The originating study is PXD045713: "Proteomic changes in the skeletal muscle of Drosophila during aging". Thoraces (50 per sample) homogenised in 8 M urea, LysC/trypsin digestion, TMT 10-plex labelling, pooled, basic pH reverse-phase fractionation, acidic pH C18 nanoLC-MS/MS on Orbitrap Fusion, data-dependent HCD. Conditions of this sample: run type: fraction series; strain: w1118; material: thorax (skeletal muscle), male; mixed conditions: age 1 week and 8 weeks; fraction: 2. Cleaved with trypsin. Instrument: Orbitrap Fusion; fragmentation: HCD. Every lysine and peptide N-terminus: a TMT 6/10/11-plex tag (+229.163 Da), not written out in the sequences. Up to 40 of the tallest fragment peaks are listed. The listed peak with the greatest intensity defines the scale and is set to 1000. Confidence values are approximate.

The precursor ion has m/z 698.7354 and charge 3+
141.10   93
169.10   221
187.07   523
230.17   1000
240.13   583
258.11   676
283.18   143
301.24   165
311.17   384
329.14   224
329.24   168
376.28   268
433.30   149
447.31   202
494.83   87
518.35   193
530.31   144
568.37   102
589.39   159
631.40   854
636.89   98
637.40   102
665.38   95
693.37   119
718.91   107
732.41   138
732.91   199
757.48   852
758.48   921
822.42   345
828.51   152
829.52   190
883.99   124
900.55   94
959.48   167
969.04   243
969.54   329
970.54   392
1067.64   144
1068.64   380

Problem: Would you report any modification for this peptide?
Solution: None to report.

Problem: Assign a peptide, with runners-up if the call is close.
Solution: VSNYEHFKPTGK
Probability correct: 0.99

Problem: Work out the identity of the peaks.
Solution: 230.17 = cleaved tag | 301.24 = a1 | 329.24 = b1 | 376.28 = y1 | 433.30 = y2 | 494.83 = y5++ | 530.31 = b3 | 568.37 = y6++ | 631.40 = y4 | 636.89 = y7++ | 637.40 = y7++ isotope | 665.38 = a4 | 693.37 = b4 | 732.41 = b8++ | 732.91 = b8++ isotope | 822.42 = b5 | 959.48 = b6

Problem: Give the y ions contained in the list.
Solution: y1, y2, y4, y5, y6 and y7.

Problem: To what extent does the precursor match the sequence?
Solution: Error in ppm: -1.6 (calculated m/z 698.7365).